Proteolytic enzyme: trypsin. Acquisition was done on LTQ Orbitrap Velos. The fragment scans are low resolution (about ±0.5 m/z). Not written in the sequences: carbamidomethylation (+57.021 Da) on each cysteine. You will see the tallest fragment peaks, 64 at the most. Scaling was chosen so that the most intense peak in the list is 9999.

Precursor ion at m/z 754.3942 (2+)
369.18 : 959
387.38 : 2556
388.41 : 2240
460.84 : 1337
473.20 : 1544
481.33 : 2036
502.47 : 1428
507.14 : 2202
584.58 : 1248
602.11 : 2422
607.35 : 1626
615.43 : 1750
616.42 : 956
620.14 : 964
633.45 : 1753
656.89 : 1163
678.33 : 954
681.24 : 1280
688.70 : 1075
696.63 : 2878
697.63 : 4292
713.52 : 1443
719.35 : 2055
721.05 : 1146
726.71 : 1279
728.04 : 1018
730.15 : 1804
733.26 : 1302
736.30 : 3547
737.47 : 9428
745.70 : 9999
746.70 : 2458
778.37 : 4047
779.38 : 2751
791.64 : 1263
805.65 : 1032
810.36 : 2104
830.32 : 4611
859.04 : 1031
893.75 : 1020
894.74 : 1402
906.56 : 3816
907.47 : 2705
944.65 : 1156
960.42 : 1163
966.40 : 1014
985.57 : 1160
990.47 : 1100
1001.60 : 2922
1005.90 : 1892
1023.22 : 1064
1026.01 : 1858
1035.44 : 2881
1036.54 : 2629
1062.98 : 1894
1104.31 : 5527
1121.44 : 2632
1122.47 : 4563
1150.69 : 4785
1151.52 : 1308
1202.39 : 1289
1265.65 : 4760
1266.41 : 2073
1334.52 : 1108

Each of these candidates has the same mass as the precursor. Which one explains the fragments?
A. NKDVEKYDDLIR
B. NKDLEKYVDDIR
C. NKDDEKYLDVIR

Best fit: C
Matching the b and y ions to the spectrum gives 4 for A, 6 for B and 15 for C.

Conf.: almost certain, 99%
Labelled peaks: 369.18 (y3-H2O); 387.38 (y3); 473.20 (b4); 502.47 (y4); 602.11 (b5); 615.43 (y5); 633.45 (y10^2); 697.63 (y11^2); 730.15 (b6); 745.70 (p-H2O^2); 778.37 (y6); 906.56 (y7); 907.47 (y7 13C); 1035.44 (y8); 1121.44 (b9); 1150.69 (y9); 1151.52 (y9 13C); 1265.65 (y10)